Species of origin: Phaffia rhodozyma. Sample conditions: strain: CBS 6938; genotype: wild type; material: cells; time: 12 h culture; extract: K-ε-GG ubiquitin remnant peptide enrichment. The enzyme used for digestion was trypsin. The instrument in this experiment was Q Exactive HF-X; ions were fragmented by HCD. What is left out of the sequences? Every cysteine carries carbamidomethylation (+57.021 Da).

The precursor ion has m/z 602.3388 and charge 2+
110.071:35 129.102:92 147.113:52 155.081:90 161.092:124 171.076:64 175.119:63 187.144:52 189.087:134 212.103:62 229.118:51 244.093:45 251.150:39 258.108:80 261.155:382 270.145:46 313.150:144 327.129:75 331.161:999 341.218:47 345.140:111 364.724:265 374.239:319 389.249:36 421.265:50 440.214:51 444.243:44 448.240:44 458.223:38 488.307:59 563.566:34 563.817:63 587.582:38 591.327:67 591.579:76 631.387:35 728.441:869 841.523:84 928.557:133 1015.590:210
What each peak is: y1+ +R (175.119); y3+ +TI (389.249); y4+ +K(+114.04) (631.387); y5+ +P (728.441); y5++ (364.724); y6+ +L (841.523); y6++ (421.265); y7+ +S (928.557); y8+ +S (1015.590); b2+ +TS (189.087); b2-H2O+ (171.076); b3-H2O+ (258.108); b4-H2O+ (345.140); b5-H2O+ (458.223); a2+ (161.092)
Leading candidate: TSSSLPK(+114.04)TIR (prob. 99%)
Modifications: a diglycine remnant of ubiquitin on K7 | Molecular formula: C50H90N16O18 | Explained intensity: 43% | Cleavages seen: 7 of 9 | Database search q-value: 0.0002 | Order not shown by the fragments: T1-S2, T8-I9